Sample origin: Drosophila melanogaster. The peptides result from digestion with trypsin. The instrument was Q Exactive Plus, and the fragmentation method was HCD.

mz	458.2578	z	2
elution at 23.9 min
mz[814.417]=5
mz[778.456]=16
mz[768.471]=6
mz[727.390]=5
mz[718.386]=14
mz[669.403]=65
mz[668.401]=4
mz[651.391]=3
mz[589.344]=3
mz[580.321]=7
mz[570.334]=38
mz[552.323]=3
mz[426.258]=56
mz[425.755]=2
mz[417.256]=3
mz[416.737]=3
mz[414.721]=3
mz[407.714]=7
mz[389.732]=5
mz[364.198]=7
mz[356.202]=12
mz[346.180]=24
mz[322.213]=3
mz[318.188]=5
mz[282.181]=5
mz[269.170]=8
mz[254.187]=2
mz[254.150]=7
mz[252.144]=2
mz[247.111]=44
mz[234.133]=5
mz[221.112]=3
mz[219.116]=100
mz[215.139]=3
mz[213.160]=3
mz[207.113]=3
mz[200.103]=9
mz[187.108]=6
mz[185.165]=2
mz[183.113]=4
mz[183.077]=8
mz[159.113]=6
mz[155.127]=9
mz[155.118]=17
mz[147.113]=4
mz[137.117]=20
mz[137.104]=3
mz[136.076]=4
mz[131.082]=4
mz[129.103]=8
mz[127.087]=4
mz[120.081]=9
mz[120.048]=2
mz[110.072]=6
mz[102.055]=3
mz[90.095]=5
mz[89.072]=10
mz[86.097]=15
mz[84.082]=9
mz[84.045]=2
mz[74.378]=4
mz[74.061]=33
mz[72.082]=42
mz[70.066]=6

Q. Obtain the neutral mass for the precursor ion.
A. Neutral mass: 914.501 Da; formula: (m/z − 1.00728) × 2.

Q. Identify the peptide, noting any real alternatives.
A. M(ox)VVLTSNK(+8) (confidence 99%)

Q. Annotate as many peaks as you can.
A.
| m/z | ion |
|---|---|
| 72.082 | immonium V |
| 74.061 | immonium T |
| 86.097 | immonium L/I |
| 120.048 | a(1) |
| 137.117 | y(1)-18 |
| 155.127 | y(1) |
| 183.113 | b(2)-64 |
| 185.165 | internal VL-28 |
| 213.160 | internal VL |
| 215.139 | internal LT |
| 219.116 | a(2) |
| 247.111 | b(2) |
| 252.144 | y(2)-17 |
| 269.170 | y(2) |
| 282.181 | b(3)-64 |
| 318.188 | a(3) |
| 346.180 | b(3) |
| 356.202 | y(3) |
| 426.258 | precursor-64(2+) |
| 552.323 | y(5)-18 |
| 570.334 | y(5) |
| 651.391 | y(6)-18 |
| 669.403 | y(6) |
| 768.471 | y(7) |

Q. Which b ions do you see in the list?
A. b2 and b3.

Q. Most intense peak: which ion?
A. Assignment for m/z 219.116: a(2), i.e. the first 2 residues (MV), charge 1+, minus CO.

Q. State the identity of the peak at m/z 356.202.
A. m/z 356.202 is y(3): the last 3 residues (SNK), charge 1+.